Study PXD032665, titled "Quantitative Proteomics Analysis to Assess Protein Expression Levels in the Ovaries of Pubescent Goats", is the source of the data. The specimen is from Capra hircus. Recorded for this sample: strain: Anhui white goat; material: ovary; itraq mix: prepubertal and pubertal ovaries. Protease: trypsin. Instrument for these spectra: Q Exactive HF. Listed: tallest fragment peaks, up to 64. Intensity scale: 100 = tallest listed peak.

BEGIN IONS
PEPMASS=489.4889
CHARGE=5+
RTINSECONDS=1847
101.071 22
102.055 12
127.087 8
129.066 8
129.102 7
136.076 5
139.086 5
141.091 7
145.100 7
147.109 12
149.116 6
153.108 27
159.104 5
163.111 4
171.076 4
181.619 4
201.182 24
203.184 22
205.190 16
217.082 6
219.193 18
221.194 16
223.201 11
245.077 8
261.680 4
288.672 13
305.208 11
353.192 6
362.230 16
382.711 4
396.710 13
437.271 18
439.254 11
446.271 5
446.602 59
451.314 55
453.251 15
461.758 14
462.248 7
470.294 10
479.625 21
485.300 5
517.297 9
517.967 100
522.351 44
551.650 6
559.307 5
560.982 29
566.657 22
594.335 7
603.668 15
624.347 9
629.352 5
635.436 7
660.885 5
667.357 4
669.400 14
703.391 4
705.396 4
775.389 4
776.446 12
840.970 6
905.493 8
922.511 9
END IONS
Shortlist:
1. (itraq8)-RDESLK(itraq8)VDEQLAK(itraq8) - 0.99
Monoisotopic mass: 2442.4210 Da | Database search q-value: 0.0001 | Stretches of unproven order: R1-D2
Matched peaks:
101.07 → imm. Q
102.06 → imm. E
217.08 → ES internal
245.08 → DE internal
261.68 → y2^2+
288.67 → b2^2+
353.19 → b3^2+
396.71 → b4^2+
446.60 → b6^3+
451.31 → y1
453.25 → b5^2+
479.63 → b7^3+
517.97 → b8^3+
522.35 → y2
559.31 → b2-17
560.98 → b9^3+
603.67 → b10^3+
635.44 → y3
660.89 → b6-17^2+
669.40 → b6^2+
775.39 → b4-17
776.45 → b8^2+
840.97 → b9^2+
905.49 → b5